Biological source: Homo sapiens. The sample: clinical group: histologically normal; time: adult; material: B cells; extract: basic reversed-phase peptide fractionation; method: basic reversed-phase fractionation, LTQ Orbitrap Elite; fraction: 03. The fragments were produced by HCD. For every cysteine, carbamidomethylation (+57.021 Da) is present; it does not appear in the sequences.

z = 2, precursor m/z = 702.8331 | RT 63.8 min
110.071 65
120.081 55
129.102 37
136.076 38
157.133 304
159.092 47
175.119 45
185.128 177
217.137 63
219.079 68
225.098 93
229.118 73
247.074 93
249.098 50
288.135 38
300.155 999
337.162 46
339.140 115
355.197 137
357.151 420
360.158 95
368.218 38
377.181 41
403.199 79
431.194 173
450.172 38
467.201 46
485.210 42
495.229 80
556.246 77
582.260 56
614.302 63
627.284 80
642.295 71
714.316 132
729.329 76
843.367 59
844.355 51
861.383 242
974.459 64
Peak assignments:
110.071	immonium H
120.081	immonium F
157.133	a2
185.128	b2
219.079	int DM-CO
225.098	int HS
229.118	int LD
247.074	int DM
300.155	b3
337.162	int AQH
339.140	y3-H2O
357.151	y3
360.158	int LDM
377.181	int FSAA
403.199	a4
431.194	b4
467.201	y4-H2O
485.210	y4
556.246	y5
627.284	y6
714.316	y7
843.367	y8-H2O
844.355	y8-NH3
861.383	y8
974.459	y9
Top candidate: ALDMIFSAAQHSN
Confidence: 99%
Modified residues: none | Formula: C60H93N17O20S | Monoisotopic mass: 1403.6503 Da | From protein: FYVE, RhoGEF and PH domain-containing protein 2 (FGD2, Q7Z6J4) | Neutral mass: 1403.652 Da